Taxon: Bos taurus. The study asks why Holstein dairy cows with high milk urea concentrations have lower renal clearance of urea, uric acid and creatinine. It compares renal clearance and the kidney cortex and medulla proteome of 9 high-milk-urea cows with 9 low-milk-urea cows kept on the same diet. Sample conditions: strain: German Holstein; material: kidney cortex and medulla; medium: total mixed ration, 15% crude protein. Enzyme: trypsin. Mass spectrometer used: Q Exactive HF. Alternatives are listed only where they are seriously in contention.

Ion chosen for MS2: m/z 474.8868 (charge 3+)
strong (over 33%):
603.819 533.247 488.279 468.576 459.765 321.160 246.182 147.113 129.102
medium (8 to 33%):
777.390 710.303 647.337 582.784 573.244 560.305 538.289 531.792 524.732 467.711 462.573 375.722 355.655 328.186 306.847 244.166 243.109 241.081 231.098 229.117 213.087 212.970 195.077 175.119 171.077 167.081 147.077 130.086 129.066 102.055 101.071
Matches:
1. EEVNQIHHDC[+71.0371]K [firm]
Elemental formula: C58H91N19O21S
Precursor mass error: +2.0 ppm
Intensity explained: 39%
Backbone bonds with an ion: 6 of 10
From protein: Alanine--glyoxylate aminotransferase 2, mitochondrial (AGXT2, Q17QF0)
Residues whose order the peaks leave open: N4-I6, H8-D9
Assigned peaks:
129.102: y1-H2O
533.247: y8++
321.160: y2
147.113: y1
710.303: y5
524.732: y8-NH3++
231.098: a2
573.244: y4
241.081: b2-H2O
130.086: y1-NH3
101.071: Q immonium
102.055: a1
582.784: y9++
355.655: y5++
467.711: y7-NH3++